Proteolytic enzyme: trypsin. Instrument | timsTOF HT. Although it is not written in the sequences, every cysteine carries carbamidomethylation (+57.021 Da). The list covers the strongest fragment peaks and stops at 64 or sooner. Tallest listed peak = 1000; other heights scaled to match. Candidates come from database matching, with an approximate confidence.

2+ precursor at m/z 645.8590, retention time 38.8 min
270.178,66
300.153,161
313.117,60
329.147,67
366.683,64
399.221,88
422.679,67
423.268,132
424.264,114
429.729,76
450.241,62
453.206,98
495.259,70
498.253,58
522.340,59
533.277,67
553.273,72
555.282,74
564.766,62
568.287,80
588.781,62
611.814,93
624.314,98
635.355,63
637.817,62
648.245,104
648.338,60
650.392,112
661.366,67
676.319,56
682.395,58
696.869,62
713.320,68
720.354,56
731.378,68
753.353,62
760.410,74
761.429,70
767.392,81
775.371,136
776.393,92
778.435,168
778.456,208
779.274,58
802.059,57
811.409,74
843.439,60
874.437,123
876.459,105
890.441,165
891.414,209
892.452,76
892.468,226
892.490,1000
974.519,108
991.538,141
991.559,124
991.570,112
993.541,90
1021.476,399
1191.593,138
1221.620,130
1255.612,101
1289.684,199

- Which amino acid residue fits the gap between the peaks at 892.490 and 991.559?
  Measured gap 99.069 versus residue mass 99.068: a match to valine (V).

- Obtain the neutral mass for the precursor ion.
  1289.703 Da = 2 × (m/z − 1.00728).

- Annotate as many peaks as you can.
  300.153 -> b3; 399.221 -> b4; 423.268 -> y3; 495.259 -> b5-H2O; 650.392 -> y5; 761.429 -> y6-NH3; 778.456 -> y6; 892.490 -> y7; 974.519 -> y8-NH3; 991.559 -> y8

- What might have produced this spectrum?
  EGIVNQQVYLK, near certain, 99%

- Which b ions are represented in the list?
  b3 and b4.

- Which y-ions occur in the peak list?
  y3, y5, y6, y7 and y8.